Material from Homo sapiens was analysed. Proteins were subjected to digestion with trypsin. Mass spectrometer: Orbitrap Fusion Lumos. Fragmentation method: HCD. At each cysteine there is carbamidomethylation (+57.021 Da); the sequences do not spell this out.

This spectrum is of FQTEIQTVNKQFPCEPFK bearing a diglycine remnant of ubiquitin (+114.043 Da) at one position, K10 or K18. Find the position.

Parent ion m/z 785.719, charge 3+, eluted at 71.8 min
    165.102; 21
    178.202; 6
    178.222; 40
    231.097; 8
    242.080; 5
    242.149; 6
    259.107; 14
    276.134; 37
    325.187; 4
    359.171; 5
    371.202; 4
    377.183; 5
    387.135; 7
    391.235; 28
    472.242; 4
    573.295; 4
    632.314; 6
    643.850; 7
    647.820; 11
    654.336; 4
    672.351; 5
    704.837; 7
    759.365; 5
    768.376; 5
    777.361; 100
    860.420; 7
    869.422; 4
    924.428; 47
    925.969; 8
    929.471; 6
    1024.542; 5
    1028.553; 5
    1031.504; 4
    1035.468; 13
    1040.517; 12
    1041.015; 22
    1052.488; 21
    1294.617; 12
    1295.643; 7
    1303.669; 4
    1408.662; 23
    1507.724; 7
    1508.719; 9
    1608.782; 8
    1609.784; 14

ion(s): y3 at 391.235, y6 at 777.361 and y7 at 924.428 | fits: K10 | does not fit: K18. K10 is the site: FQTEIQTVNK[GG]QFPCEPFK.

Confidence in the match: very strong
Matched peaks: internal TE = 231.097, internal IQ = 242.149, b2-NH3 = 259.107, b2 = 276.134, b3-H2O = 359.171, internal K[GG]Q = 371.202, b3 = 377.183, internal PCE = 387.135, y3 = 391.235, internal QTEI = 472.242, internal NK[GG]QF = 632.314, y9 2+ = 647.820, y10 2+ = 704.837, y6 = 777.361, y13-NH3 2+ = 860.420, y7 = 924.428, b8-H2O = 929.471, b16 2+ = 1031.504, y8-NH3 = 1035.468, y16 2+ = 1040.517, y16 2+ 13C = 1041.015, y8 = 1052.488, y9 = 1294.617, b10 = 1303.669, y10 = 1408.662, y11 = 1507.724, y11 13C = 1508.719, y12 = 1608.782, y12 13C = 1609.784